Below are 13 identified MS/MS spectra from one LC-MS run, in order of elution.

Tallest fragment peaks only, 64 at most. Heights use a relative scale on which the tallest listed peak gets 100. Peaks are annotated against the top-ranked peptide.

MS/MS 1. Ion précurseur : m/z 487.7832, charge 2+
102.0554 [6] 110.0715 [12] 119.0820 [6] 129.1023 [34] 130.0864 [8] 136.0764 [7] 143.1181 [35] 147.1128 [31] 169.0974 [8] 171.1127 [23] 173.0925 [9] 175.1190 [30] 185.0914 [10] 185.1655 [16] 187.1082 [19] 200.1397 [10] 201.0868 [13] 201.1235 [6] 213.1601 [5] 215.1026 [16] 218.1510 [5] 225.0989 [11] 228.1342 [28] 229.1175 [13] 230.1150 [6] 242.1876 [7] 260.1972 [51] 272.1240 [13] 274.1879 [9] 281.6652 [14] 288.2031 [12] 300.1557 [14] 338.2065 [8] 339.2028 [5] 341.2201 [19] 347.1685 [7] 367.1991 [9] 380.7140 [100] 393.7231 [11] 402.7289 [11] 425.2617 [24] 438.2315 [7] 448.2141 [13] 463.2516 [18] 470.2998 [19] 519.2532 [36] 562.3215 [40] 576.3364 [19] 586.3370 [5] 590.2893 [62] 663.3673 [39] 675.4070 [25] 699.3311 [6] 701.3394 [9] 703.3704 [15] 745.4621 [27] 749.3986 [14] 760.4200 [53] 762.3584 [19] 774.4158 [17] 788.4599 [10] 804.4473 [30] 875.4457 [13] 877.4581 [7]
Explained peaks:
* 102.06 = E immonium
* 110.07 = H immonium
* 143.12 = a2+
* 171.11 = b2+
* 175.12 = y1+
* 281.67 = y4++
* 288.20 = y2+
* 300.16 = b3+
* 338.21 = y5++
* 393.72 = y6-H2O++
* 402.73 = y6++
* 425.26 = y3+
* 562.32 = y4+
* 675.41 = y5+
* 804.45 = y6+
Ranked matches: {"GIEIHHIR": "99%"}
Calculated monoisotopic mass: 973.5457 Da
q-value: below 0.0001
From protein: Molybdenum cofactor biosynthesis protein C (Celly_1576, F0R9R8)
Probably mixed in: VDPSLGSTAK (2+, m/z 487.76): y1+ 147.11, b2+ 215.10, y2+ 218.15, y5+ 463.25, y6+ 576.34, y7+ 663.37, y8+ 760.42, y9+ 875.45

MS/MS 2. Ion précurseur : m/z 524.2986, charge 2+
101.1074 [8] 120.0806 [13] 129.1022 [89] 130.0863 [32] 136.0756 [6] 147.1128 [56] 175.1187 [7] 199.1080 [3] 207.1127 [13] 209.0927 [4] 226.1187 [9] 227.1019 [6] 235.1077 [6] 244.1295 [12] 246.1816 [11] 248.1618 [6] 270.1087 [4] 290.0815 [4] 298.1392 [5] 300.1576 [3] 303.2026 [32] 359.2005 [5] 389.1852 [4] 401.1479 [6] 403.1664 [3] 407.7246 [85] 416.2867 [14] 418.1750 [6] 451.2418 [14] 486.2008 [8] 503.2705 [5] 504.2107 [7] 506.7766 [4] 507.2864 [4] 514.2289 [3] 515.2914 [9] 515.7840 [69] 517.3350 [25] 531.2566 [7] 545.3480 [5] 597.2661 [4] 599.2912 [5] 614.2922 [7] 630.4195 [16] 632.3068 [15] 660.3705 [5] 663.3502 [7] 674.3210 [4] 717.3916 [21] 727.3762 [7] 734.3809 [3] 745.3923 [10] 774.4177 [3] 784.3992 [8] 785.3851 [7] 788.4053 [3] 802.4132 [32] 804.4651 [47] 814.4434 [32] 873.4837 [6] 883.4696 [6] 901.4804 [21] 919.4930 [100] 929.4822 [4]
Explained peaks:
* 101.11 = a1+
* 129.10 = y1-H2O+
* 130.09 = y1-NH3+
* 147.11 = y1+
* 226.12 = b2-H2O+
* 227.10 = b2-NH3+
* 244.13 = b2+
* 246.18 = y2+
* 290.08 = int DC[+71.0371]
* 303.20 = y3+
* 401.15 = b3-NH3+
* 403.17 = int DC[+71.0371]I
* 416.29 = y4+
* 418.18 = b3+
* 451.24 = b8++
* 514.23 = b4-NH3+
* 515.29 = prec-H2O++
* 515.78 = prec-NH3++
* 517.34 = y5+
* 531.26 = b4+
* 614.29 = b5-H2O+
* 630.42 = y6+
* 632.31 = b5+
* 727.38 = b6-H2O+
* 745.39 = b6+
* 774.42 = a7+
* 784.40 = b7-H2O+
* 785.39 = b7-NH3+
* 802.41 = b7+
* 804.47 = y7+
* 873.48 = a8+
* 883.47 = b8-H2O+
* 901.48 = b8+
* 919.49 = y8+
Ranked matches: {"KDC[+71.0371]ITIGVK": "90%"}
From protein: Nitric oxide dioxygenase (Celly_1376, F0RHT9)
Probably mixed in: FSPGDLKER (2+, m/z 524.78): y1+ 175.12, b2+ 235.11, b4+ 389.19, b5+ 504.21, y5+ 660.37, y6+ 717.39, y7+ 814.44

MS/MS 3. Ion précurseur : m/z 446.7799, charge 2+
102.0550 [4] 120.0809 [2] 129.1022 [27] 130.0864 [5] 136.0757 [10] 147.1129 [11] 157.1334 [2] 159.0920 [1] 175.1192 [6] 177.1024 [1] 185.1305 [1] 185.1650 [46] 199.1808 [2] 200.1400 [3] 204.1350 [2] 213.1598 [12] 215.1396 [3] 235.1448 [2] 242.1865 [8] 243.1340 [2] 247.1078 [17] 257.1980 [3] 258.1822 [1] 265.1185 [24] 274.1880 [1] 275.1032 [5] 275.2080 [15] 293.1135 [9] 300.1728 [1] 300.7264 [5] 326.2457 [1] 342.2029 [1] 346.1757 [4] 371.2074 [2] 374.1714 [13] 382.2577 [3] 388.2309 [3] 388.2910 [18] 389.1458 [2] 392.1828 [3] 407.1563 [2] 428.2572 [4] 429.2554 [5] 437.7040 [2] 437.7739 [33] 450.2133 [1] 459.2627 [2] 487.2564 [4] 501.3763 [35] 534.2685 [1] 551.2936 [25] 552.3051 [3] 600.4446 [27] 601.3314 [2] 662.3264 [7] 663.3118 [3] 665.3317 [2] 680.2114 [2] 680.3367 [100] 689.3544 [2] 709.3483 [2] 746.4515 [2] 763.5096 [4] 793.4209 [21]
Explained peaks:
* 102.06 = a1+
* 129.10 = y1-H2O+
* 130.09 = y1-NH3+
* 136.08 = Y immonium
* 147.11 = y1+
* 185.17 = int VL-CO
* 213.16 = int VL
* 242.19 = int LK
* 257.20 = y2-H2O+
* 258.18 = y2-NH3+
* 265.12 = a2+
* 275.10 = b2-H2O+
* 275.21 = y2+
* 293.11 = b2+
* 300.73 = y5++
* 326.25 = int VLL
* 374.17 = b3-H2O+
* 382.26 = y6++
* 388.29 = y3+
* 392.18 = b3+
* 437.77 = prec-H2O++
* 487.26 = b4-H2O+
* 501.38 = y4+
* 600.44 = y5+
* 746.45 = b6+
* 763.51 = y6+
Ranked matches: {"EYVLLKK": "99%"}
Calculated monoisotopic mass: 891.5430 Da
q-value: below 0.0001
From protein: GreA/GreB family elongation factor (Celly_1162, F0RFP2)

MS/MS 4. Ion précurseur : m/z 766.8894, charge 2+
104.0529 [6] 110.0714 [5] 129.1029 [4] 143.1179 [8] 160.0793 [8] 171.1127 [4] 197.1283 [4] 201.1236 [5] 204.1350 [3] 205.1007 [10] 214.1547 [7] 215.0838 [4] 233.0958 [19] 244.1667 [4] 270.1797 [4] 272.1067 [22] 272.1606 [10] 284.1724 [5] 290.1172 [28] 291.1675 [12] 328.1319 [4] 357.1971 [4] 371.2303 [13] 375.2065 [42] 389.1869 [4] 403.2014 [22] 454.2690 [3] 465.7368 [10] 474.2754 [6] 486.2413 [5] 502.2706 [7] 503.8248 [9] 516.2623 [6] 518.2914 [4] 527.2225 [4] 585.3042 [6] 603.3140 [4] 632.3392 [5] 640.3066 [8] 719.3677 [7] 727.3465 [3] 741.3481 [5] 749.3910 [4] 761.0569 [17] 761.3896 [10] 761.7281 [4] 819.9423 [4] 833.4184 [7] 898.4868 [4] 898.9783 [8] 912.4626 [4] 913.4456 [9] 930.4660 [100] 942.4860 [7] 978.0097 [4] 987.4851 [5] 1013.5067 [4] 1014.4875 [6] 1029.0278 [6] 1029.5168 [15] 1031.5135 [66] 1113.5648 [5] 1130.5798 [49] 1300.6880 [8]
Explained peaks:
* 104.05 = M immonium
* 129.10 = y1-H2O+
* 143.12 = int GI-CO
* 171.11 = int GI
* 201.12 = int VT
* 204.14 = y2+
* 205.10 = a2+
* 215.08 = b2-H2O+
* 233.10 = b2+
* 270.18 = int GIV
* 272.11 = b3-H2O+
* 272.16 = int TGI
* 290.12 = b3+
* 291.17 = y3+
* 371.23 = int TGIV
* 375.21 = a4+
* 403.20 = b4+
* 465.74 = y9++
* 474.28 = a5+
* 502.27 = b5+
* 516.26 = y10++
* 518.29 = y5+
* 527.22 = int PNSNN
* 585.30 = b6-H2O+
* 603.31 = b6+
* 632.34 = y6+
* 640.31 = int PNSNNI
* 719.37 = y7+
* 833.42 = y8+
* 912.46 = y9-H2O+
* 913.45 = y9-NH3+
* 930.47 = y9+
* 1013.51 = y10-H2O+
* 1014.49 = y10-NH3+
* 1031.51 = y10+
* 1113.56 = y11-NH3+
* 1130.58 = y11+
* 1300.69 = y13+
Ranked matches: {"MTGIVTPNSNNISGK": "99%"}
Calculated monoisotopic mass: 1531.7664 Da
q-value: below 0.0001
From protein: Amidohydrolase (Celly_0272, F0RH69)

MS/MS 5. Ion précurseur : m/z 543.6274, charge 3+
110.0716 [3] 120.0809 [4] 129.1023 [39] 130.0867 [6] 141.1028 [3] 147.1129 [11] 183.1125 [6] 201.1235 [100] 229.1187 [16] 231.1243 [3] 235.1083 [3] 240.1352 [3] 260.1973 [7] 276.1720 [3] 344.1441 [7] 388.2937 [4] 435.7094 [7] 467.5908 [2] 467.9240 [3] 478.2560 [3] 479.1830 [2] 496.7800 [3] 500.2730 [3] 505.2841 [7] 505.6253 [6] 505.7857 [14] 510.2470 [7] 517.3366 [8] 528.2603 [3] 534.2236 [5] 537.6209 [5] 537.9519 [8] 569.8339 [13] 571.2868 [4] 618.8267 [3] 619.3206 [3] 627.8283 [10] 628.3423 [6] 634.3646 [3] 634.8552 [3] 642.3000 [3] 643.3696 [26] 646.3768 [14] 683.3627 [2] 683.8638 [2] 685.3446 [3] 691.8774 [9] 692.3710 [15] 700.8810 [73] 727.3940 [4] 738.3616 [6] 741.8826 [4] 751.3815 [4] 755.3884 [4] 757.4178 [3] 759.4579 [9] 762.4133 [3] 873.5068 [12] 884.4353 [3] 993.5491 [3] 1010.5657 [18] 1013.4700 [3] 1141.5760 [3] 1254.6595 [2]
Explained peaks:
* 110.07 = H immonium
* 120.08 = F immonium
* 129.10 = y1-H2O+
* 130.09 = y1-NH3+
* 147.11 = y1+
* 201.12 = a2+
* 229.12 = b2+
* 260.20 = y2+
* 276.17 = int FK
* 344.14 = b3+
* 388.29 = y3+
* 435.71 = b7++
* 467.59 = y11+++
* 467.92 = y11+++ M+1
* 496.78 = y8-H2O++
* 500.27 = int LEEK
* 505.28 = y12+++
* 505.79 = y8++
* 517.34 = y4+
* 528.26 = int DFKH
* 537.62 = prec-H2O+++
* 537.95 = prec-NH3+++
* 569.83 = y9++
* 634.36 = y10-H2O++
* 634.86 = y10-NH3++
* 643.37 = y10++
* 646.38 = y5+
* 685.34 = b11++
* 691.88 = y11-H2O++
* 692.37 = y11-NH3++
* 700.88 = y11++
* 738.36 = b6-H2O+
* 741.88 = b12++
* 757.42 = y12++
* 759.46 = y6+
* 873.51 = y7+
* 993.55 = y8-NH3+
* 1010.57 = y8+
Ranked matches: {"DLDFKHNLEEKLK": "99%"}
Calculated monoisotopic mass: 1627.8570 Da
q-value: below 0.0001
From protein: Chromosome segregation protein (Celly_2408, F0RHF9)

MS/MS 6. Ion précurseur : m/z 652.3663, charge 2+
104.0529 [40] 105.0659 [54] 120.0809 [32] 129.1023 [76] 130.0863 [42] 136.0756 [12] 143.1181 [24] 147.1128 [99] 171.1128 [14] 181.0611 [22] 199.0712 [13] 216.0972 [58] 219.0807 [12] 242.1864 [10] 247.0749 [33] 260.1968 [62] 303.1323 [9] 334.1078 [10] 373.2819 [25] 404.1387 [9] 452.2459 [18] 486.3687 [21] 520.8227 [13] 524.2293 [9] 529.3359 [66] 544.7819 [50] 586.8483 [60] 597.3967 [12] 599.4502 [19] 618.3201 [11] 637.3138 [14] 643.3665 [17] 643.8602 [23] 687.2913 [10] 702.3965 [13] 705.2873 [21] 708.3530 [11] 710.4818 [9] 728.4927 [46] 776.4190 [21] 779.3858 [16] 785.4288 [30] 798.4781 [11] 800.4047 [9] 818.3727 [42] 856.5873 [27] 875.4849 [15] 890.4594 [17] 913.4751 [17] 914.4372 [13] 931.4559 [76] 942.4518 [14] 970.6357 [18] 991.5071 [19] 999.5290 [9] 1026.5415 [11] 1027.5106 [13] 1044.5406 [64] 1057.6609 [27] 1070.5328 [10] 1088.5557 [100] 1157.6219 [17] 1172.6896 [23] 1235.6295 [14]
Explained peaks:
* 104.05 = M immonium
* 129.10 = y1-H2O+
* 130.09 = y1-NH3+
* 147.11 = y1+
* 219.08 = a2+
* 242.19 = y2-H2O+
* 247.07 = b2+
* 260.20 = y2+
* 334.11 = b3+
* 373.28 = y3+
* 486.37 = y4+
* 520.82 = y9-NH3++
* 529.34 = y9++
* 586.85 = y10++
* 599.45 = y5+
* 643.37 = prec-H2O++
* 643.86 = prec-NH3++
* 705.29 = b6+
* 710.48 = y6-H2O+
* 728.49 = y6+
* 818.37 = b7+
* 856.59 = y7+
* 914.44 = b8-NH3+
* 931.46 = b8+
* 970.64 = y8+
* 1027.51 = b9-NH3+
* 1044.54 = b9+
* 1057.66 = y9+
* 1157.62 = b10+
* 1172.69 = y10+
Ranked matches: {"MDSNKEILLLK": "90%"}
Calculated monoisotopic mass: 1302.7217 Da
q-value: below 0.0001
From protein: histidine kinase (Celly_1239, F0RGN8)
Probably mixed in: SQSSNDTFPTGMHIAAYK (3+, m/z 652.30): b2+ 216.10, b3+ 303.13, y6+ 702.40, y8+ 890.46, y9+ 991.51, y10+ 1088.56, y11+ 1235.63

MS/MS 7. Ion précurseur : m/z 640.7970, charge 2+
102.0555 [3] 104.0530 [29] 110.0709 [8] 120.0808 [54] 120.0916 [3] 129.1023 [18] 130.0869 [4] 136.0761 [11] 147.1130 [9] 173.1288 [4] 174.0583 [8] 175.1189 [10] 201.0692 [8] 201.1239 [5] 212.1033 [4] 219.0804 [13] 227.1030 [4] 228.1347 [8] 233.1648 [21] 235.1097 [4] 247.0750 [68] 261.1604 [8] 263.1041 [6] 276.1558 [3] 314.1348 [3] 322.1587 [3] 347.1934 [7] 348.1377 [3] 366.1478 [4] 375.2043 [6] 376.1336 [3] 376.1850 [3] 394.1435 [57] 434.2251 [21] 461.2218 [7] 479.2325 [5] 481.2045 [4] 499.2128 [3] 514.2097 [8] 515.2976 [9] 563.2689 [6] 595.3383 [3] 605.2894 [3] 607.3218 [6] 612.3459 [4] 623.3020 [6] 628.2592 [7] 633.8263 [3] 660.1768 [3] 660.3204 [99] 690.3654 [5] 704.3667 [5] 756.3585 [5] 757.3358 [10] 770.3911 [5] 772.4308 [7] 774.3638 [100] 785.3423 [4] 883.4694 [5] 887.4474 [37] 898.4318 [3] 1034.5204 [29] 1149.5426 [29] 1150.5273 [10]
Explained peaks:
* 102.06 = E immonium
* 104.05 = M immonium
* 120.08 = F immonium
* 129.10 = y1-H2O+
* 130.09 = y1-NH3+
* 147.11 = y1+
* 212.10 = int NP
* 219.08 = a2+
* 227.10 = int PE
* 228.13 = int IN
* 233.16 = int FI-CO
* 235.11 = int DF-CO
* 247.08 = b2+
* 261.16 = int FI
* 263.10 = int DF
* 276.16 = y2+
* 314.13 = int PES
* 347.19 = y3+
* 366.15 = a3+
* 375.20 = int FIN
* 376.13 = b3-H2O+
* 376.19 = int DFI
* 394.14 = b3+
* 434.23 = y4+
* 563.27 = y5+
* 660.32 = y6+
* 756.36 = y7-H2O+
* 757.34 = y7-NH3+
* 774.36 = y7+
* 887.45 = y8+
* 1034.52 = y9+
* 1149.54 = y10+
Ranked matches: {"MDFINPESAEK": "99%"}
Calculated monoisotopic mass: 1279.5755 Da
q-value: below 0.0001
From protein: 37kDa nucleoid-associated protein (Celly_0091, F0RFW6)

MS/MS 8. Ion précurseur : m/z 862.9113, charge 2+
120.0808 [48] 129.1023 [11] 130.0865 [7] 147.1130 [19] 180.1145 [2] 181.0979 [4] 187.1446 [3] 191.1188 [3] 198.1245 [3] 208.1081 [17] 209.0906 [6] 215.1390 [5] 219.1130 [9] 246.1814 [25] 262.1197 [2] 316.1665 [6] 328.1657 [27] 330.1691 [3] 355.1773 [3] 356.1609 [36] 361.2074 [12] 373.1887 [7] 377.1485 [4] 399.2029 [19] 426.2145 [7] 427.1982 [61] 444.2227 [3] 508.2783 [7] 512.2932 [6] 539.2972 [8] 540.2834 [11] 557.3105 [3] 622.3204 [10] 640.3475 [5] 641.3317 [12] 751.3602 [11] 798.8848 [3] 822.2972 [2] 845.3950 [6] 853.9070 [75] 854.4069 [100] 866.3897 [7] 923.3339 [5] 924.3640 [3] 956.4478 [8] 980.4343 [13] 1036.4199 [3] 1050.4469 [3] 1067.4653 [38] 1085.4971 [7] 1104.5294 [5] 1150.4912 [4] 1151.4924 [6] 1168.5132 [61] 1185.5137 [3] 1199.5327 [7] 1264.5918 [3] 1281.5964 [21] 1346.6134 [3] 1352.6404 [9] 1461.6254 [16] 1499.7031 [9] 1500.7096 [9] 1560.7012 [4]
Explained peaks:
* 120.08 = F immonium
* 129.10 = y1-H2O+
* 130.09 = y1-NH3+
* 147.11 = y1+
* 187.14 = int LT-CO
* 191.12 = int FA-CO
* 198.12 = a2+
* 208.11 = b2-H2O+
* 209.09 = b2-NH3+
* 215.14 = int LT
* 219.11 = int FA
* 246.18 = y2+
* 262.12 = int NF
* 316.17 = int PFA
* 355.18 = b3-H2O+
* 356.16 = b3-NH3+
* 361.21 = y3+
* 373.19 = b3+
* 377.15 = int NFD
* 426.21 = b4-H2O+
* 427.20 = b4-NH3+
* 444.22 = b4+
* 508.28 = y4+
* 539.30 = b5-H2O+
* 540.28 = b5-NH3+
* 557.31 = b5+
* 622.32 = y5+
* 640.35 = b6-H2O+
* 641.33 = b6-NH3+
* 751.36 = y6+
* 798.88 = y14++
* 853.91 = prec-H2O++
* 854.41 = prec-H2O++ M+1
* 866.39 = y7+
* 956.45 = b9-H2O+
* 980.43 = y8+
* 1050.45 = y9-NH3+
* 1067.47 = y9+
* 1085.50 = b10-H2O+
* 1151.49 = y10-NH3+
* 1168.51 = y10+
* 1199.53 = b11-H2O+
* 1281.60 = y11+
* 1346.61 = b12-H2O+
* 1352.64 = y12+
* 1461.63 = b13-H2O+
* 1499.70 = y13+
* 1500.71 = y13+ M+1
* 1560.70 = b14-H2O+
Ranked matches: {"QPFALTSNDENFDVK": "99%"}
Calculated monoisotopic mass: 1723.8053 Da
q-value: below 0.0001
From protein: Small ribosomal subunit protein uS9 (rpsI, F0RC29)

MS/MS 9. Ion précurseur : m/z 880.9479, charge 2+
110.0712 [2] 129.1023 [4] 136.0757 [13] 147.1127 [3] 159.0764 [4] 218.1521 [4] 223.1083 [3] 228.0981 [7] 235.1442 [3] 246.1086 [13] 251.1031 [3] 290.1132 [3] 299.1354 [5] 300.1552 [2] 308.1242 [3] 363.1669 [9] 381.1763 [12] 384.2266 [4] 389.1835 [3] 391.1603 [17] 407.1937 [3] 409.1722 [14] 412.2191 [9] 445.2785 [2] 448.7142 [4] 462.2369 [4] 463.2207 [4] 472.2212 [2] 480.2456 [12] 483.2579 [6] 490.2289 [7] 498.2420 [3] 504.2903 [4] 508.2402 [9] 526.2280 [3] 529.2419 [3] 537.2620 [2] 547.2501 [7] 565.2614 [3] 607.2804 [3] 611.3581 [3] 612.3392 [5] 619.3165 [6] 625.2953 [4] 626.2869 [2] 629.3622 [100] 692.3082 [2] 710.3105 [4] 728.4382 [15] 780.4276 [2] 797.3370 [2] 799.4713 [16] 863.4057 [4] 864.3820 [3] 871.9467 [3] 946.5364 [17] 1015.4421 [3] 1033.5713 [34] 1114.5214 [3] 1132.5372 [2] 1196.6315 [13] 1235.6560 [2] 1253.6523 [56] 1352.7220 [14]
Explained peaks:
* 129.10 = y1-H2O+
* 136.08 = Y immonium
* 147.11 = y1+
* 159.08 = b2+
* 218.15 = y2+
* 223.11 = int SY-CO
* 228.10 = b3-H2O+
* 246.11 = b3+
* 251.10 = int SY
* 290.11 = int GSY-H2O
* 299.14 = int PSN
* 308.12 = int GSY
* 381.18 = a4+
* 391.16 = b4-H2O+
* 407.19 = int GSYV
* 409.17 = b4+
* 412.22 = int PSNI
* 445.28 = y4+
* 480.25 = a5+
* 483.26 = int PSNIA
* 490.23 = b5-H2O+
* 508.24 = b5+
* 547.25 = b6-H2O+
* 565.26 = b6+
* 612.34 = y6-NH3+
* 629.36 = y6+
* 710.31 = b7-H2O+
* 799.47 = y8+
* 871.95 = prec-H2O++
* 946.54 = y9+
* 1033.57 = y10+
* 1114.52 = b11-H2O+
* 1132.54 = b11+
* 1196.63 = y11+
* 1253.65 = y12+
* 1352.72 = y13+
Ranked matches: {"TGSYVGYSFAVPSNIAK": "99%"}
Calculated monoisotopic mass: 1759.8781 Da
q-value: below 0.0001
From protein: HtrA2 peptidase (Celly_0008, F0REQ1)

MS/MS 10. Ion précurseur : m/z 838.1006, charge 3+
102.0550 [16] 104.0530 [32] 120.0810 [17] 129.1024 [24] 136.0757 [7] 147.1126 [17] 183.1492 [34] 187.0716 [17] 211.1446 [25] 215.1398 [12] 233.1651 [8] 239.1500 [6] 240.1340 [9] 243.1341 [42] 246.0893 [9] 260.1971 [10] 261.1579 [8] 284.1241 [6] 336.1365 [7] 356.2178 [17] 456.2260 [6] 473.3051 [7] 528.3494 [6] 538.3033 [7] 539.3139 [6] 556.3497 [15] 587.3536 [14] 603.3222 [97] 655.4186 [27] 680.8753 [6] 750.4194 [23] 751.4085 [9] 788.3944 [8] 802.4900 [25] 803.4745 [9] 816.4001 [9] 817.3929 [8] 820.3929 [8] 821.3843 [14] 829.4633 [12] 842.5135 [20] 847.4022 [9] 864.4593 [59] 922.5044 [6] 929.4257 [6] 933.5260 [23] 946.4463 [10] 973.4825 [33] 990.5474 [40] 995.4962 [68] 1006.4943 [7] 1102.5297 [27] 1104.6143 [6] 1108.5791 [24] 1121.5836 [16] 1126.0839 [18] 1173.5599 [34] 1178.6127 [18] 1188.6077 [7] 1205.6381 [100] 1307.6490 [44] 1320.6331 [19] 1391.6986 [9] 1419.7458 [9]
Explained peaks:
* 102.06 = E immonium
* 104.05 = M immonium
* 120.08 = F immonium
* 129.10 = y1-H2O+
* 136.08 = Y immonium
* 147.11 = y1+
* 183.15 = int PL-CO
* 187.07 = int GE
* 211.14 = int PL
* 246.09 = int MN
* 260.20 = y2+
* 284.12 = int GEP
* 336.14 = int FMG
* 456.23 = int PLMN
* 473.31 = y4+
* 528.35 = a5+
* 539.31 = b5-NH3+
* 556.35 = b5+
* 587.35 = y5+
* 603.32 = y10++
* 655.42 = b6+
* 750.42 = y6+
* 802.49 = b7+
* 816.40 = b15-NH3++
* 847.40 = y15-NH3++
* 864.46 = y7+
* 929.43 = y16++
* 933.53 = b8+
* 990.55 = b9+
* 995.50 = y8+
* 1108.58 = y9+
* 1121.58 = b10+
* 1178.61 = b11+
* 1188.61 = y10-NH3+
* 1205.64 = y10+
* 1307.65 = b12+
* 1391.70 = y12+
Ranked matches: {"KLSNIVFMGMGEPLMNYNNVLK": "99%"}
Calculated monoisotopic mass: 2511.2688 Da
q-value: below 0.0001
From protein: Probable dual-specificity RNA methyltransferase RlmN (rlmN, F0RDQ6)
Probably mixed in: LELFAEGQSYFIMK (2+, m/z 838.42): b2+ 243.13, b3+ 356.22, y4+ 538.30, y8+ 973.48, y9+ 1102.53, y10+ 1173.56, y11+ 1320.63

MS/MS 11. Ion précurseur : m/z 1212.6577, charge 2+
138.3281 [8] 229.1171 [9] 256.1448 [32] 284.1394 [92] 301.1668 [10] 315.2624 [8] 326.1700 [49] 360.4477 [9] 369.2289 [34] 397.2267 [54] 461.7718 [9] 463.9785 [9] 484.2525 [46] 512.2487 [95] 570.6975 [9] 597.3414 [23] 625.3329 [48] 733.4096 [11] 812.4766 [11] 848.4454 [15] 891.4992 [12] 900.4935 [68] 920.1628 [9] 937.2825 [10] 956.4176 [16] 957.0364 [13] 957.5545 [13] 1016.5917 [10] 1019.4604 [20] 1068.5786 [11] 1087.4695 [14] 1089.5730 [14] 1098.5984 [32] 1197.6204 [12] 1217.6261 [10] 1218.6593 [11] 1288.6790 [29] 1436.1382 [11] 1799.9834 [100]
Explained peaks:
* 229.12 = b2+
* 256.14 = int PW-CO
* 284.14 = int PW
* 326.17 = b3+
* 484.25 = a4+
* 512.25 = b4+
* 597.34 = a5+
* 625.33 = b5+
* 733.41 = y6+
* 848.45 = y7+
* 891.50 = y16-H2O++
* 900.49 = y16++
* 957.04 = y17++
* 1089.57 = y9+
* 1098.60 = y19++
* 1217.63 = y10+
* 1288.68 = y11+
* 1799.98 = y16+
Ranked matches: {"DLPWIPLTTVAQLQDIEEKSK": "90%"}
Calculated monoisotopic mass: 2423.2948 Da
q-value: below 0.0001
From protein: Hypothetical cytosolic protein (Celly_2653, F0R9X5)

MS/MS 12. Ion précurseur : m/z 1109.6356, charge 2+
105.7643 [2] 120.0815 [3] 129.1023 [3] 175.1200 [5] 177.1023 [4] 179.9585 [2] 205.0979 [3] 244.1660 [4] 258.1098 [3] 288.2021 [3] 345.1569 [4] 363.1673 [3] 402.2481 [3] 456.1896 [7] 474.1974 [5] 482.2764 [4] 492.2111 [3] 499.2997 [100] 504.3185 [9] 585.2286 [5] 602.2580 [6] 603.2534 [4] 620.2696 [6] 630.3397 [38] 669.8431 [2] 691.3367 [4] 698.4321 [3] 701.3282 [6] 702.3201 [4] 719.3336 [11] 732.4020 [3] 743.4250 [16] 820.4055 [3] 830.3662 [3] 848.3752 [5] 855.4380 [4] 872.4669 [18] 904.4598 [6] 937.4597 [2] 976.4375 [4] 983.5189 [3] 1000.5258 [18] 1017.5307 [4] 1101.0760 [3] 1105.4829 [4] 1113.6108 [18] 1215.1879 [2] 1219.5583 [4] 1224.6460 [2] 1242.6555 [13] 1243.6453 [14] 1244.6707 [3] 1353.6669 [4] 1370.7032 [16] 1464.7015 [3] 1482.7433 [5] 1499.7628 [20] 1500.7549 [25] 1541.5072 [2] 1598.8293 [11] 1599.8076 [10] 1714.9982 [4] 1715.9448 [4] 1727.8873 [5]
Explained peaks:
* 120.08 = F immonium
* 129.10 = y1-H2O+
* 244.17 = y2+
* 504.32 = b4+
* 732.40 = y7+
* 743.43 = y14-H2O++
* 904.46 = y9+
* 1000.53 = y10-NH3+
* 1017.53 = y10+
* 1113.61 = y11-NH3+
Ranked matches: {"KLVYPNFLLLIGDNGIGFPK": "90%"}
Calculated monoisotopic mass: 2217.2562 Da
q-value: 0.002
From protein: histidine kinase (Celly_3115, F0RDX7)
Probably mixed in: GFGTEQVEQELQELMPNLR (2+, m/z 1109.55): y1+ 175.12, b2+ 205.10, y2+ 288.20, b4+ 363.17, y3+ 402.25, b5+ 492.21, y4+ 499.30, b6+ 620.27, y5+ 630.34, b7+ 719.33, b8+ 848.38, y7+ 872.47, b9+ 976.44, b10+ 1105.48, y10+ 1242.66, y11+ 1370.70, y12+ 1499.76, y13+ 1598.83

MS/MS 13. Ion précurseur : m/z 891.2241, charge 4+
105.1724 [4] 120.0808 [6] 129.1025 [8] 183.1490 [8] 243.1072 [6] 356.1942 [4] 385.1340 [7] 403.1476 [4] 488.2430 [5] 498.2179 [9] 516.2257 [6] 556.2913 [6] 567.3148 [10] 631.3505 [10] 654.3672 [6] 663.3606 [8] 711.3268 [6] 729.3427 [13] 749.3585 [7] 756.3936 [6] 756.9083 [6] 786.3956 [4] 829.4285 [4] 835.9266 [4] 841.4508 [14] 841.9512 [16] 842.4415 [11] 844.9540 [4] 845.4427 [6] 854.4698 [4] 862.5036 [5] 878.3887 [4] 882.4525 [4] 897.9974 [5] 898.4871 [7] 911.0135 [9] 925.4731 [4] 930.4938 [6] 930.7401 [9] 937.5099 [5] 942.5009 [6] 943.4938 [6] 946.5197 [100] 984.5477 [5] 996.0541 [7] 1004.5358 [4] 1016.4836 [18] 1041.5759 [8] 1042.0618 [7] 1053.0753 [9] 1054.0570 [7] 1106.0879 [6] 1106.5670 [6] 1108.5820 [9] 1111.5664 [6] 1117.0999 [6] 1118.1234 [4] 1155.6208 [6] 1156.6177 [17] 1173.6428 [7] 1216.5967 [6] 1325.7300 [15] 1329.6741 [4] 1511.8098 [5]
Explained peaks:
* 120.08 = F immonium
* 129.10 = y1-H2O+
* 243.11 = int QN
* 356.19 = int IQN
* 385.13 = b4-H2O+
* 403.15 = b4+
* 498.22 = b5-H2O+
* 516.23 = b5+
* 567.31 = int PIGLGE
* 631.35 = y18+++
* 654.37 = y6+
* 663.36 = y12++
* 711.33 = b8-H2O+
* 729.34 = b8+
* 756.39 = y14++
* 841.45 = y16++
* 841.95 = y16++ M+1
* 842.44 = b9+
* 898.00 = y17++
* 925.47 = b10-H2O+
* 937.51 = y18-H2O++
* 946.52 = y18++
* 996.05 = y19++
* 1053.08 = y20++
* 1108.58 = y21-NH3++
* 1117.10 = y21++
* 1173.64 = y22++
* 1216.60 = b12+
* 1325.73 = y12+
* 1329.67 = b13+
* 1511.81 = y14+
Ranked matches: {"EGDTIGGVITC[+71.0371]VIQNVPIGLGEPAFDKLHAELGK": "90%"}
From protein: Chorismate synthase (aroC, F0RBJ0)

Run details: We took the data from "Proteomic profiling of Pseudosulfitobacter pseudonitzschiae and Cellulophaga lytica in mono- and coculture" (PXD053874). Organisms in this study: Cellulophaga lytica and Pseudosulfitobacter pseudonitzschiae. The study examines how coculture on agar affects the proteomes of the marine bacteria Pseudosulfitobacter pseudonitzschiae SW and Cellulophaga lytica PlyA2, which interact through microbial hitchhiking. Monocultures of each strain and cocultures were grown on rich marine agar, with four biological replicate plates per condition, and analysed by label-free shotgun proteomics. Proteins were cut into peptides with trypsin. Acquisition: HCD on Orbitrap Exploris 480.